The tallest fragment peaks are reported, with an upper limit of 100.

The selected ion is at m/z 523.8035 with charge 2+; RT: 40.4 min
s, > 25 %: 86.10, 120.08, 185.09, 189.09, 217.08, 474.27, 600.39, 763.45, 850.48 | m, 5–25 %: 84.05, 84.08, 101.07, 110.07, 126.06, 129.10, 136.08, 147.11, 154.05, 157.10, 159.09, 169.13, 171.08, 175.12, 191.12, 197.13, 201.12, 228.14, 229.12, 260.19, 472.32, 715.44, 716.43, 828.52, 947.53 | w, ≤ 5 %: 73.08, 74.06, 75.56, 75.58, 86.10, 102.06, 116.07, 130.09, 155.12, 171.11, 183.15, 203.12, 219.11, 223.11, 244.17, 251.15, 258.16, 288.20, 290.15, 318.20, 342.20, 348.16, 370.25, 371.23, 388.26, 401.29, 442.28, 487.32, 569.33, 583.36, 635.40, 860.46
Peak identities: 175.12: y1 +R, 288.20: y2 +L, 401.29: y3 +L, 472.32: y4 +A, 600.39: y5 +Q, 763.45: y6 +Y, 850.48: y7 +S, 947.53: y8 +P, 474.27: y8^2+, 197.13: b2 +VP, 583.36: y5-17, 169.13: a2, 157.10: internal PS-28, 185.09: internal PS, 348.16: internal PSY, 84.05: immonium Q-17, 86.10: immonium L/I, 101.07: immonium Q, 136.08: immonium Y
Ranking:
1) VPSYQALLR 0.99
Formula: C48H79N13O13 | Mass error: +0.4 ppm | Cleavages seen: 8 of 8 | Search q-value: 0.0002 | Source protein: Collagen alpha-1(VI) chain (COL6A1, P12109) | Protein positions: 1006-1014 | Residues the ladder does not order: none

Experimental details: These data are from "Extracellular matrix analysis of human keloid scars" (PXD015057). Sample organism: Homo sapiens. Sample details: material: dermis (de-epithelialized skin); extract: 0.5 M sodium chloride (loosely bound ECM fraction). Proteolysis: trypsin. Tandem mass spectra were obtained on Q Exactive.